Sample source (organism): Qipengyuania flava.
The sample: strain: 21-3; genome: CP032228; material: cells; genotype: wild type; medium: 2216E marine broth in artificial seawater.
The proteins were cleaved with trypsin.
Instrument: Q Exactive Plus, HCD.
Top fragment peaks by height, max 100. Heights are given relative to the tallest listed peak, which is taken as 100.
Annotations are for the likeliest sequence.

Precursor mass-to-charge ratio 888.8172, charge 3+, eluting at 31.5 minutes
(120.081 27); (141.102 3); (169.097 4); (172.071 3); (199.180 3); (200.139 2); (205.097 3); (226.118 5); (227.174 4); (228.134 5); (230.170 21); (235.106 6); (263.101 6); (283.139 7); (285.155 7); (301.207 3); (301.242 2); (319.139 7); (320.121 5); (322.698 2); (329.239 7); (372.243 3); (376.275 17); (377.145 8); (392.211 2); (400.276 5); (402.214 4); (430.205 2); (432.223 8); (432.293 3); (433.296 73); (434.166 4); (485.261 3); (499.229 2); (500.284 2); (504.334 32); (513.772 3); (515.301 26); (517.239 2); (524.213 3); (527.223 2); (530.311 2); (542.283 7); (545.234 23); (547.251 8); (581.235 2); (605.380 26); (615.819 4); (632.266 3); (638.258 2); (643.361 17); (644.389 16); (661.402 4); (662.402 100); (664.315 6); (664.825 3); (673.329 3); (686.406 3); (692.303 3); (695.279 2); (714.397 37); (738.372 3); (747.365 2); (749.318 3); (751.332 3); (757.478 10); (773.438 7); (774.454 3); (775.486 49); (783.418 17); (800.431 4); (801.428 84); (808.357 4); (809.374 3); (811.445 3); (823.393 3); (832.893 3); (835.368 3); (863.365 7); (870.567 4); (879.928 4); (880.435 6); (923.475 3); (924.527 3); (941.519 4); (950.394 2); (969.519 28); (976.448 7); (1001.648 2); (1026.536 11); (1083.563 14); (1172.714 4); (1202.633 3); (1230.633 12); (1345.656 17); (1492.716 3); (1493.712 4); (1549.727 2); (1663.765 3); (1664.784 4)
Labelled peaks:
376.275  y1+
433.296  y2+
504.334  y3+
605.380  y4+
662.402  y5+
775.486  y6+
1001.648  y8+
1172.714  y10+
329.239  b1+
400.276  b2+
515.301  b3+
643.361  b4+
714.397  b5+
801.428  b6+
969.519  b8+
1026.536  b9+
1083.563  b10+
1230.633  b11+
1345.656  b12+
1492.716  b13+
644.389  y5-H2O+
322.698  y5-H2O++
757.478  y6-H2O+
870.567  y7-H2O+
811.445  y14-NH3++
783.418  b6-H2O+
301.242  a1+
686.406  a5+
773.438  a6+
941.519  a8+
1202.633  a11+
141.102  int. PA-CO
169.097  int. PA
172.071  int. GN
199.180  int. LL-CO
200.139  int. NL-CO
205.097  int. GF
226.118  int. PAG
227.174  int. LL
228.134  int. NL
235.106  int. FD-CO
263.101  int. FD
283.139  int. PAGG
285.155  int. GNL
319.139  int. FGN
320.121  int. GFD
377.145  int. GGFD
430.205  int. PAGGF
432.223  int. FGNL
434.166  int. DFGN
545.234  int. PAGGFD
120.081  immonium F
230.170  whole tag
1493.712  b13+ isotope
Candidates:
1. (+229.16)-VADQASPAGGFDFGNLLLGTAGK(+229.16) (99%)
Mods: a TMT 6/10/11-plex tag on the N-terminus and a TMT 6/10/11-plex tag on K23
Elemental formula: C114[13C]8H192N28[15N]2O36
Monoisotopic mass: 2663.4325 Da
Error: -1.0 ppm
Bond coverage: 19 of 22
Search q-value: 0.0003
Order not fixed by the main ion series: P7-A8, G14-N15